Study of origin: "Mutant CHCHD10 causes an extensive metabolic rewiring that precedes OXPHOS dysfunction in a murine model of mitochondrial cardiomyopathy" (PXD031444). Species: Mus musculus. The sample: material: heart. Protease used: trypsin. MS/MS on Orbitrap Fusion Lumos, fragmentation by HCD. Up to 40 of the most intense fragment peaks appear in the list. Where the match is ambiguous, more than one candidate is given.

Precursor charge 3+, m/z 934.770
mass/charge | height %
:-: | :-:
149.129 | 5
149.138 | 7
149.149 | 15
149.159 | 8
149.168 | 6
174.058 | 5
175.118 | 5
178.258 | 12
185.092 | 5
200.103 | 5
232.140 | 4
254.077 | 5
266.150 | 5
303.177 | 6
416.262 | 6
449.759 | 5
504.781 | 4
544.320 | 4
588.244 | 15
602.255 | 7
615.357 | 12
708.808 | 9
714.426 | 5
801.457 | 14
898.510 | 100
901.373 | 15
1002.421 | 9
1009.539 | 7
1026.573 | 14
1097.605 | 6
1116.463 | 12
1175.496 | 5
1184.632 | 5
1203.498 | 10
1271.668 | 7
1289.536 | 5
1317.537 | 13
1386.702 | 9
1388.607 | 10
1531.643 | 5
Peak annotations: y9 at 898.510, b4 at 588.244, b7 at 901.373, y8 at 801.457, y10 at 1026.573, b11 at 1317.537, y6 at 615.357, b9 at 1116.463, b10 at 1203.498, y14 at 1386.702, b8 at 1002.421, b12++ at 708.808, y10-NH3 at 1009.539, y13 at 1271.668, b10++ at 602.255, y11 at 1097.605, y3 at 303.177, y4 at 416.262, y1 at 175.118, y7 at 714.426, b13 at 1531.643, y12 at 1184.632, a10 at 1175.496, internal AQ at 200.103, internal PS at 185.092, y9++ at 449.759, b1 at 174.058, a11 at 1289.536, y2 at 232.140, y10-H2O++ at 504.781, y5 at 544.320
Best hit: [+42.0106]-MEERPSETNSNVDSSAQPSVAQLAGR, 0.99
Chemical formula: C112H184N36O46S; Calculated monoisotopic mass: 2801.2886 Da; Intensity explained: 82%; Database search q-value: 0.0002; Measured neutral mass: 2801.288 Da